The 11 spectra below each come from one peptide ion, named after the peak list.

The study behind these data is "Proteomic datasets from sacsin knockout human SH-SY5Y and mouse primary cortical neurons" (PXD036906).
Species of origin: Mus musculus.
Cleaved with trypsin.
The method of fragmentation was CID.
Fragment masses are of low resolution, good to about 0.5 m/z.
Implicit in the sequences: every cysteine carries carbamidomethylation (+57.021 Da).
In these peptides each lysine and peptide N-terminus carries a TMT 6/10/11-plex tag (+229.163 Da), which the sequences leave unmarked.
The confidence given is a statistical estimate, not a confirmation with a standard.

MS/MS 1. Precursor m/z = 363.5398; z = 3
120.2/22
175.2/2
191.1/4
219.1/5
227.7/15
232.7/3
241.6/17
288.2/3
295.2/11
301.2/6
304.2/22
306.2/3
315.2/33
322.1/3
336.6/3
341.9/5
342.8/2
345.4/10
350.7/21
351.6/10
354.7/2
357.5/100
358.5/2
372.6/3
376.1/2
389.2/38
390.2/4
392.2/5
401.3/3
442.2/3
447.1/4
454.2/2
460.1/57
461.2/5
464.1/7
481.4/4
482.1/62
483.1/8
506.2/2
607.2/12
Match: DHFATIR
ID confidence: 0.99
Modified residues: only the fixed ones; Theoretical neutral mass: 1087.5977 Da; Precursor neutral mass: 1087.598 Da
Fragment annotation: 120.2 is imm(F) | 175.2 is y1 | 241.6 is b2++ | 288.2 is y2 | 295.2 is y5-H2O++ | 304.2 is y5++ | 315.2 is b3++ | 350.7 is b4++ | 357.5 is precursor-H2O+++ | 372.6 is y6++ | 389.2 is y3 | 390.2 is y3 iso1 | 401.3 is b5++ | 454.2 is a2 | 460.1 is y4 | 461.2 is y4 iso1 | 464.1 is b2-H2O | 482.1 is b2 | 483.1 is b2 iso1 | 607.2 is y5

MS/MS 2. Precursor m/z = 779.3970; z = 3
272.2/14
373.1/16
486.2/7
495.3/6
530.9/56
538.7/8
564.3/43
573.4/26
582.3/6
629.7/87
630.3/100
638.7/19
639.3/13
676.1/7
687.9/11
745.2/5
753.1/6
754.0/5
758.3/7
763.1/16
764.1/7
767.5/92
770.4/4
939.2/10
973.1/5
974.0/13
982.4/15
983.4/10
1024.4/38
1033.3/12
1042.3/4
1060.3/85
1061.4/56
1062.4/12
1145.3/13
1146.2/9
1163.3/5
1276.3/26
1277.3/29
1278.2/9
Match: QGTGSLSESSIPSISDTSTPR
ID confidence: 0.90
Modified residues: only the fixed ones; Theoretical neutral mass: 2335.1706 Da; Precursor neutral mass: 2335.169 Da
Fragment annotation: 272.2 is y2 | 373.1 is y3 | 495.3 is b8++ | 530.9 is y10++ | 538.7 is b9++ | 573.4 is b4 or b10-H2O++ | 582.3 is b10++ | 629.7 is b11-H2O++ | 638.7 is b11++ | 676.1 is y6 | 745.2 is y7-H2O | 763.1 is y7 | 764.1 is y7 iso1 | 939.2 is b17++ | 982.4 is b18++ | 1033.3 is b19++ | 1042.3 is y10-H2O | 1060.3 is y10 | 1061.4 is y10 iso1 | 1163.3 is b10 | 1276.3 is b11

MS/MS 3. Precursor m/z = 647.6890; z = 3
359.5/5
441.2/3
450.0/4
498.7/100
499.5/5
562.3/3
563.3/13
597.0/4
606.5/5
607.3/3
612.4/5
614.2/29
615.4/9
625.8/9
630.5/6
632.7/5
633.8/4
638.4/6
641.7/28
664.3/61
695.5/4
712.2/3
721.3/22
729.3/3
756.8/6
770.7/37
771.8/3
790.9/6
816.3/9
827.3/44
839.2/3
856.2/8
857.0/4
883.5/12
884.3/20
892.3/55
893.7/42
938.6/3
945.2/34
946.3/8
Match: MKYDESDNVLIR
ID confidence: 0.99
Modified residues: only the fixed ones; Theoretical neutral mass: 1940.0443 Da; Precursor neutral mass: 1940.045 Da
Fragment annotation: 441.2 is b3++ | 498.7 is b4++ | 563.3 is b5++ | 612.4 is y10++ | 614.2 is y5 | 615.4 is y5 iso1 | 641.7 is precursor-H2O+++ | 664.3 is b7++ | 721.3 is b8++ | 729.3 is y6 | 770.7 is b9++ | 790.9 is y11++ | 816.3 is y7 | 827.3 is b10++ | 884.3 is b11++ | 945.2 is y8 | 946.3 is y8 iso1

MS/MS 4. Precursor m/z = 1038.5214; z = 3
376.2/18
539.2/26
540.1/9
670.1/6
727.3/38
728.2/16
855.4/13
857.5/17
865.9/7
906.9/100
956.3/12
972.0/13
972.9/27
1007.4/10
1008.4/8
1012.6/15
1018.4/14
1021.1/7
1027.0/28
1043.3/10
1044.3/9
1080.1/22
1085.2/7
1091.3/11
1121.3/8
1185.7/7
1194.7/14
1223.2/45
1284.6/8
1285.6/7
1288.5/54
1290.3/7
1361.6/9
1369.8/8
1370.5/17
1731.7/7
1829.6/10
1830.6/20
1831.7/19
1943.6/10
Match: SAMGAGFCYINDLTVIQSTQGMYK
ID confidence: 0.90
Modified residues: only the fixed ones; Theoretical neutral mass: 3112.5437 Da; Precursor neutral mass: 3112.542 Da
Fragment annotation: 376.2 is y1 | 539.2 is y2 | 540.1 is y2 iso1 | 670.1 is y3 | 727.3 is y4 | 728.2 is y4 iso1 | 855.4 is y5 | 865.9 is b14++ | 906.9 is b15-H2O++ or b15-NH3++ | 956.3 is y6 | 972.0 is b16++ | 1027.0 is b17-H2O++ | 1284.6 is y9 | 1285.6 is y9 iso1 | 1288.5 is b22++ | 1369.8 is b23++ | 1829.6 is b15

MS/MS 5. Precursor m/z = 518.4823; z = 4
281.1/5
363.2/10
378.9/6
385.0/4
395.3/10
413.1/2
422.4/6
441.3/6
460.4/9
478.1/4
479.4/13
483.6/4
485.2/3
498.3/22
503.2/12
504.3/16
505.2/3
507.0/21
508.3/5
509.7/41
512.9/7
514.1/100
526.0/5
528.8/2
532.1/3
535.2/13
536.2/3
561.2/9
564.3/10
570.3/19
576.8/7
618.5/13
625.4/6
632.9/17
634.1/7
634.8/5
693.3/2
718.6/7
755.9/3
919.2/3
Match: DSEGWDHAHGGGTGDTSR
ID confidence: 0.99
Modified residues: only the fixed ones; Theoretical neutral mass: 2069.8990 Da; Precursor neutral mass: 2069.900 Da
Fragment annotation: 363.2 is y3 | 395.3 is y9-H2O++ | 460.4 is b11+++ or b6++ | 478.1 is y4 | 479.4 is b12+++ or y14-H2O+++ | 504.3 is y15+++ | 514.1 is precursor-H2O++++ | 528.8 is b7++ | 535.2 is y5 | 536.2 is y5 iso1 | 561.2 is b3 | 564.3 is b8++ | 570.3 is b15+++ or y17-H2O+++ | 576.8 is y12++ | 632.9 is b9++ | 693.3 is y7 | 755.9 is y15++ | 919.2 is b6

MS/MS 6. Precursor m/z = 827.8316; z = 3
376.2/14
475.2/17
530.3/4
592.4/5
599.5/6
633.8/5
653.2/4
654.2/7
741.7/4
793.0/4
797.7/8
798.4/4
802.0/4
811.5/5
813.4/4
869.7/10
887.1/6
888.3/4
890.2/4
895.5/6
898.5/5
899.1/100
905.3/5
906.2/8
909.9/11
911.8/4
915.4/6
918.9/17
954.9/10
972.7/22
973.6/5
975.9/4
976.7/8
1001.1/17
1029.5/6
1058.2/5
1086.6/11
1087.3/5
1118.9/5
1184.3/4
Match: MALDNLLANLPQAKPGK
ID confidence: 0.90
Modified residues: only the fixed ones; Theoretical neutral mass: 2480.4757 Da; Precursor neutral mass: 2480.473 Da
Fragment annotation: 376.2 is y1 | 530.3 is y3 | 592.4 is y7++ | 797.7 is b13++ or y11++ | 976.7 is b14++ | 1086.6 is y6

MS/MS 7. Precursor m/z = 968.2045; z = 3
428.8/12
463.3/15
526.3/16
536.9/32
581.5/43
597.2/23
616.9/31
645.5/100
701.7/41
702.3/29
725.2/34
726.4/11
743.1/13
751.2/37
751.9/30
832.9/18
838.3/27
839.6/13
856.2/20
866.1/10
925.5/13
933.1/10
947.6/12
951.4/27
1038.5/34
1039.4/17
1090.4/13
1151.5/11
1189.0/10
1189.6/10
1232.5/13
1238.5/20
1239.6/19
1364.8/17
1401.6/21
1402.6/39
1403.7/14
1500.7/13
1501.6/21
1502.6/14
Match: GAAGEQLSFAAGLVYSLSLLQATLHR
ID confidence: 0.99
Modified residues: only the fixed ones; Theoretical neutral mass: 2901.5915 Da; Precursor neutral mass: 2901.592 Da
Fragment annotation: 428.8 is b7++ | 581.5 is y16+++ | 597.2 is y5 | 616.9 is b11++ | 701.7 is b13++ | 725.2 is y6 | 743.1 is b6 | 751.9 is b14++ | 832.9 is b15++ | 838.3 is y7 | 856.2 is b7 | 933.1 is b17++ | 951.4 is y8 | 1038.5 is y9 | 1039.4 is y9 iso1 | 1090.4 is b9 | 1151.5 is y10 | 1189.0 is b22++ | 1232.5 is b11 | 1238.5 is y11 | 1364.8 is b25++ | 1401.6 is y12 | 1402.6 is b13 | 1403.7 is b13 iso1 | 1500.7 is y13 | 1501.6 is b14 | 1502.6 is b14 iso1

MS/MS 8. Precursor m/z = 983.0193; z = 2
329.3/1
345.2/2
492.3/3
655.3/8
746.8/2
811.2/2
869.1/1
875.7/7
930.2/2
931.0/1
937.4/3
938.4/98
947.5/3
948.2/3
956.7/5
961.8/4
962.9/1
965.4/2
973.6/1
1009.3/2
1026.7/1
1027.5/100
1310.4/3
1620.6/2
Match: VYYPADPPPYIDGIR
ID confidence: 0.90
Modified residues: only the fixed ones; Theoretical neutral mass: 1964.0247 Da; Precursor neutral mass: 1964.024 Da
Fragment annotation: 329.3 is b1 | 345.2 is y3 | 492.3 is b2 | 655.3 is b3 | 938.4 is b6 | 1027.5 is y9 | 1620.6 is b12

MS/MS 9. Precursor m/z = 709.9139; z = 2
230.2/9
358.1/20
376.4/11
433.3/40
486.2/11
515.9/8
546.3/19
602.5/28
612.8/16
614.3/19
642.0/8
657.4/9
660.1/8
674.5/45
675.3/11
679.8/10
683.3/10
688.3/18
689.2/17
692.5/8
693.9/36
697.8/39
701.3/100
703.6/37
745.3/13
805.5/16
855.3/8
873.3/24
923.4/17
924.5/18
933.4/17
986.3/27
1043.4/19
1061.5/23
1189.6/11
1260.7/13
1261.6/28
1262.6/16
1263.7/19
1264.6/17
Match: QQQMQLGK
ID confidence: 0.99
Modified residues: only the fixed ones; Theoretical neutral mass: 1417.8117 Da; Precursor neutral mass: 1417.813 Da
Fragment annotation: 358.1 is b1 | 376.4 is y1 | 433.3 is y2 | 486.2 is b2 | 546.3 is y3 | 614.3 is b3 | 657.4 is y4-NH3 | 674.5 is y4 | 701.3 is precursor-H2O++ | 745.3 is b4 | 805.5 is y5 | 855.3 is b5-H2O | 873.3 is b5 | 933.4 is y6 | 986.3 is b6 | 1043.4 is b7 | 1061.5 is y7

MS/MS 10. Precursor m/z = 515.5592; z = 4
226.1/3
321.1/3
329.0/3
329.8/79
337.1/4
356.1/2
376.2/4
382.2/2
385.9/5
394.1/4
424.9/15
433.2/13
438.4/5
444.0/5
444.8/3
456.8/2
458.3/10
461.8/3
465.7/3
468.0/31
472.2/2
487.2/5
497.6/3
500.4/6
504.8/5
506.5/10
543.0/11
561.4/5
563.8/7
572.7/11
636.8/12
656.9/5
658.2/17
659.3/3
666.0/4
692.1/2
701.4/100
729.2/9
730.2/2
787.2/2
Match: ALVSEWKEPQGK
ID confidence: 0.99
Modified residues: only the fixed ones; Theoretical neutral mass: 2058.2082 Da; Precursor neutral mass: 2058.208 Da
Fragment annotation: 329.8 is y4++ | 376.2 is y1 | 433.2 is y2 | 458.3 is b6++ | 561.4 is y3 | 572.7 is y6++ | 636.8 is b7++ | 658.2 is y4 | 659.3 is y4 iso1 | 666.0 is y7++ | 701.4 is b8++ | 729.2 is b5 | 730.2 is b5 iso1

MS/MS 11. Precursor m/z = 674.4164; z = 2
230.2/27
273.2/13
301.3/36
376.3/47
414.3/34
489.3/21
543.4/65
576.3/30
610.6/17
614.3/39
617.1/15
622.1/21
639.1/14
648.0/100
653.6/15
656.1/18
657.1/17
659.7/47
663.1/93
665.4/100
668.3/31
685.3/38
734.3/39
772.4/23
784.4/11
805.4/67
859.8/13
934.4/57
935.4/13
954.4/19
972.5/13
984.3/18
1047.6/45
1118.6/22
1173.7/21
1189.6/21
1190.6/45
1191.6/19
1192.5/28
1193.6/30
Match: AIEAASSLK
ID confidence: 0.99
Modified residues: only the fixed ones; Theoretical neutral mass: 1346.8175 Da; Precursor neutral mass: 1346.818 Da
Fragment annotation: 273.2 is a1 | 301.3 is b1 | 376.3 is y1 | 414.3 is b2 | 489.3 is y2 | 543.4 is b3 | 576.3 is y3 | 614.3 is b4 | 665.4 is precursor-H2O++ | 685.3 is b5 | 734.3 is y5 | 772.4 is b6 | 805.4 is y6 | 934.4 is y7 | 935.4 is y7 iso1 | 954.4 is b8-H2O | 972.5 is b8 | 1047.6 is y8